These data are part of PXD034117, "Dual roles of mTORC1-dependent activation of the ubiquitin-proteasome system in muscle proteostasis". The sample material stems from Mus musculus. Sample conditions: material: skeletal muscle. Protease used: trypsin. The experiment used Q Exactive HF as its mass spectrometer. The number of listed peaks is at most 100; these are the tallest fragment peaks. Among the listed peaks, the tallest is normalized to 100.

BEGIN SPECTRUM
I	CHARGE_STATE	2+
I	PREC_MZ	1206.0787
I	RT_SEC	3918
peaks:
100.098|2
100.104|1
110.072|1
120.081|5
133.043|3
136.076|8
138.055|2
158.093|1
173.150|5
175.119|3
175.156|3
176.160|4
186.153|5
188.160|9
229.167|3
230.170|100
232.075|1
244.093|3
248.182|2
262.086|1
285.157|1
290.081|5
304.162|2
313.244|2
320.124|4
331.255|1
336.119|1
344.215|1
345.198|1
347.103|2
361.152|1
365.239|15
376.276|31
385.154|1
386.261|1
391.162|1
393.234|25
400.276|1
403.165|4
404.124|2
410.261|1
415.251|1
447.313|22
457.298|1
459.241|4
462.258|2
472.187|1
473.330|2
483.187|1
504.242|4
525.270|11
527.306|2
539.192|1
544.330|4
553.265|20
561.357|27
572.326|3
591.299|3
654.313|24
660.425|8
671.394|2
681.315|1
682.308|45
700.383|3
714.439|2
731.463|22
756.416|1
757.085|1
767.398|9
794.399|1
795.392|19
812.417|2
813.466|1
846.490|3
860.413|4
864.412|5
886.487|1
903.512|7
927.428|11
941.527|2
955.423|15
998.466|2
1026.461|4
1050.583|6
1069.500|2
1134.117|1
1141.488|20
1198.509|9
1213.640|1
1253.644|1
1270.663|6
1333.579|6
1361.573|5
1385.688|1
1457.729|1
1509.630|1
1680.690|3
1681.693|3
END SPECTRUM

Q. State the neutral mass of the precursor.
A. It is 2410.143 Da, since (m/z − 1.00728) × 2 gives that value.

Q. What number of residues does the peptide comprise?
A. Peptide length = 17 residues.

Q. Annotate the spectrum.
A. 376.276 [y1] | 447.313 [y2] | 561.357 [y3] | 660.425 [y4] | 731.463 [y5] | 846.490 [y6] | 903.512 [y7] | 1050.583 [y8] | 1213.640 [y9] | 1270.663 [y10] | 1385.688 [y11] | 393.234 [b1] | 553.265 [b2] | 682.308 [b3] | 795.392 [b4] | 955.423 [b5] | 1026.461 [b6] | 1141.488 [b7] | 1198.509 [b8] | 1361.573 [b9] | 1680.690 [b12] | 544.330 [y3-NH3] | 714.439 [y5-NH3] | 886.487 [y7-NH3] | 1253.644 [y10-NH3] | 365.239 [a1] | 525.270 [a2] | 654.313 [a3] | 767.398 [a4] | 927.428 [a5] | 998.466 [a6] | 1333.579 [a9] | 232.075 [int C[Carbamidomethyl]A] | 244.093 [int ADG] | 262.086 [int C[Carbamidomethyl]E-CO] | 285.157 [int AVN] | 290.081 [int C[Carbamidomethyl]E] | 320.124 [int FGD] | 336.119 [int DGY] | 347.103 [int C[Carbamidomethyl]AD] | 385.154 [int C[Carbamidomethyl]EL-H2O] | 391.162 [int FGDA] | 403.165 [int C[Carbamidomethyl]EL] | 404.124 [int C[Carbamidomethyl]ADG] | 483.187 [int DGYF] | 120.081 [Imm-F] | 133.043 [Imm-C(cam)] | 136.076 [Imm-Y] | 230.170 [cleaved tag] | 1681.693 [b12 iso1]

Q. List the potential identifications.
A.
1. [TMT6plex]-YC[Carbamidomethyl]ELC[Carbamidomethyl]ADGYFGDAVNAK[TMT6plex] | near certain

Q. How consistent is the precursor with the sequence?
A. m/z calculated: 1206.0742. Resulting error: +3.7 ppm.

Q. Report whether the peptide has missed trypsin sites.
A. Missed cleavages: none.